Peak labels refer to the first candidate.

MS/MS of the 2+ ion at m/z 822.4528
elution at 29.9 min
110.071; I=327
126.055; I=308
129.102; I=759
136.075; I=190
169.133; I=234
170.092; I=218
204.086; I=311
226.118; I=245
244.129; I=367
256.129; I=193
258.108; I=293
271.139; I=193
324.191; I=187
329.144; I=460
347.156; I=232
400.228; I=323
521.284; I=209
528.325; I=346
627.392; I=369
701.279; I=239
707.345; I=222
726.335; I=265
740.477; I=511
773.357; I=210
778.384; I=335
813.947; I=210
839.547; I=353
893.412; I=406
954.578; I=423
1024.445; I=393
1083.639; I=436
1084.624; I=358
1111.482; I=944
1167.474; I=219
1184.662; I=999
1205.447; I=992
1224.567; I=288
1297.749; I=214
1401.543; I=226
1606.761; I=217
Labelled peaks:
y2	244.13
y3	400.23
y4	528.33
y5	627.39
y6	740.48
y7	839.55
y8	954.58
y10	1184.66
y11	1297.75
b4	347.16
y2-H2O	226.12
b3-H2O	258.11
b4-H2O	329.14
Top hit: TSSALTEDVLVKRPQ
Confidence: 0.99
Formula: C70H122N20O25 | Share of listed intensity explained: 36% | Cleavages seen: 9 of 14 | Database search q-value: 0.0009 | Protein match: SAP domain-containing ribonucleoprotein isoform X1 (LOC103512243, A0A1S3D643) | Location: 296-310 | Observed mass: 1642.891 Da | Order taken from the database: T1-A4, T6-E7, P14-Q15

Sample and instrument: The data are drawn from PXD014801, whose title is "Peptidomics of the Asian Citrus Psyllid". The origin of the sample is Diaphorina citri. The peptides went into the measurement without being digested by a protease. Spectra from Orbitrap Fusion Lumos.